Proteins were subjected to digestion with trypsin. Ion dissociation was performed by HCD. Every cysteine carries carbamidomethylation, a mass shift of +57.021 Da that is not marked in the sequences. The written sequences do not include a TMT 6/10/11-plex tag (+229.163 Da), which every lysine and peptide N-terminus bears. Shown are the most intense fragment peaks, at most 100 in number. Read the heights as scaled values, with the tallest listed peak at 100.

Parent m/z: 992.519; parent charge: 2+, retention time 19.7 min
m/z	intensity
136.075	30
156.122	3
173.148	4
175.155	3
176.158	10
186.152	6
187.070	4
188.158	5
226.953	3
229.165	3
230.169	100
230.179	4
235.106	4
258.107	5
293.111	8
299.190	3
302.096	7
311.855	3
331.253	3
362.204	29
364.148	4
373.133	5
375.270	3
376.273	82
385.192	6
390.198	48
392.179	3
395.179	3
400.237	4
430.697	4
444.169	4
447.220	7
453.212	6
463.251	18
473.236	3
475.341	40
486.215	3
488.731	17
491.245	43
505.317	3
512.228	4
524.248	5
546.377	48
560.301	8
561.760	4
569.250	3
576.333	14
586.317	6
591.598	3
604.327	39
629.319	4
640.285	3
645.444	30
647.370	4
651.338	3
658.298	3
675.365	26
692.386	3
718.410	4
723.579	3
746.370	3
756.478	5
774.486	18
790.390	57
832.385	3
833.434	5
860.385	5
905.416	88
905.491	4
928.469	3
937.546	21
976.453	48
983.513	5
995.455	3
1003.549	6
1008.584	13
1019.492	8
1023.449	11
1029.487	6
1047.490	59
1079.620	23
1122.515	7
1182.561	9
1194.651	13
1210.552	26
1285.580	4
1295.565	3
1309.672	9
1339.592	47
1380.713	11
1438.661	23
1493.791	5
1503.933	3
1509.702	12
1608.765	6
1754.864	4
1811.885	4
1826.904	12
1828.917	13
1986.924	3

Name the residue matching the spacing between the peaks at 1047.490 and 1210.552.
The difference is 163.062, which corresponds to tyrosine (Y), residue mass 163.063.

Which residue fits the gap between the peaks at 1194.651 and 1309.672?
Subtraction gives 115.021, which matches the residue mass of aspartate (D) (115.027).

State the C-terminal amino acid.
Lysine, i.e. K.

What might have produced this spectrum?
1. CTLADDAAYEVAVK (very high)

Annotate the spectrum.
y1 +K at 376.273 | y2 +V at 475.341 | y3 +A at 546.377 | y4 +V at 645.444 | y5 +E at 774.486 | y6 +Y at 937.546 | y7 +A at 1008.584 | y8 +A at 1079.620 | y9 +D at 1194.651 | y10 +D at 1309.672 | y11 +A at 1380.713 | y12 +L at 1493.791 | b1 +C at 390.198 | b2 +T at 491.245 | b3 +L at 604.327 | b4 +A at 675.365 | b5 +D at 790.390 | b6 +D at 905.416 | b7 +A at 976.453 | b8 +A at 1047.490 | b9 +Y at 1210.552 | b10 +E at 1339.592 | b11 +V at 1438.661 | b12 +A at 1509.702 | b13 +V at 1608.765 | y5-H2O at 756.478 | b2-H2O at 473.236 | b3-H2O at 586.317 | b8-H2O at 1029.487 | a1 at 362.204 | a2 at 463.251 | a3 at 576.333 | a4 at 647.370 | a8 at 1019.492 | a9 at 1182.561 | prec-H2O²⁺ at 983.513 | internal-AD at 187.070 | internal-AY at 235.106 | internal-DAA at 258.107 | internal-YE at 293.111 | internal-ADD at 302.096 | internal-AYE at 364.148 | internal-ADDA at 373.133 | internal-YEV at 392.179 | Imm-Y at 136.075 | intact tag at 230.169

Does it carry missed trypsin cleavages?
Count: 0.

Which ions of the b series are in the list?
b1, b2, b3, b4, b5, b6, b7, b8, b9, b10, b11, b12 and b13.

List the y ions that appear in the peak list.
y1, y2, y3, y4, y5, y6, y7, y8, y9, y10, y11 and y12.